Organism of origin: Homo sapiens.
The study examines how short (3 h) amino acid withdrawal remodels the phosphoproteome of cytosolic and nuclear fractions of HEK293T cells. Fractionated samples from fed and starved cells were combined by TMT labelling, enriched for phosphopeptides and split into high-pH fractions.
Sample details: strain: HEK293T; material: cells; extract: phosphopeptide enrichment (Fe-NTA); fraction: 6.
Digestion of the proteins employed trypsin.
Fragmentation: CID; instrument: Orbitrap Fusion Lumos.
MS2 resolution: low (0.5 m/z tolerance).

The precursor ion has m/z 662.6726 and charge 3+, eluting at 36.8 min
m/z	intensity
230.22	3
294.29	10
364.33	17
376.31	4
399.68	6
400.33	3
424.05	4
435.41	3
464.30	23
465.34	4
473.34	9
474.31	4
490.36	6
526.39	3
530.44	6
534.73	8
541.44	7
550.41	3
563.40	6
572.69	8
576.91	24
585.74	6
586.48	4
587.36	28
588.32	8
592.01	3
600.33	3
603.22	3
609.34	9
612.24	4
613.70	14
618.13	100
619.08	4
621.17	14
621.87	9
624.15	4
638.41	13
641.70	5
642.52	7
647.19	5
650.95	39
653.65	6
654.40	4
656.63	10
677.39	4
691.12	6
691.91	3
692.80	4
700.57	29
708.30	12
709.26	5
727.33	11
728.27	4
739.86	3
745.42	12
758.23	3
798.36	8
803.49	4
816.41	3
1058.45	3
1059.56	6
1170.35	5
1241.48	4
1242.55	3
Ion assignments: 294.29 -> y3++, 376.31 -> y1, 473.34 -> y2-NH3, 490.36 -> y2, 534.73 -> y9-H2O++ or y9-NH3++, 550.41 -> b8++, 576.91 -> b9-H2O++, 585.74 -> b9++, 587.36 -> y3, 588.32 -> y3 M+1, 618.13 -> y10-H2O++, 621.17 -> b10++ or y11-H3PO4++, 650.95 -> b12-H3PO4++, 656.63 -> precursor-H2O+++, 700.57 -> b12++, 727.33 -> y5-H2O, 728.27 -> y5-H2O M+1, 745.42 -> y5, 803.49 -> b6-H3PO4, 816.41 -> y6, 1241.48 -> b10, 1242.55 -> b10 M+1
Candidate: [TMT6plex]-GNVFSS[Phospho]PTAAGTPNK[TMT6plex] (prob. 60%); alternatively [TMT6plex]-GNVFS[Phospho]SPTAAGTPNK[TMT6plex] (prob. 35%); alternatively [TMT6plex]-GNVFSSPT[Phospho]AAGTPNK[TMT6plex] (prob. 5%)
From protein: Caldesmon (CALD1, Q05682)
Location: 719-733
Organism: Homo sapiens
Measured neutral mass: 1984.996 Da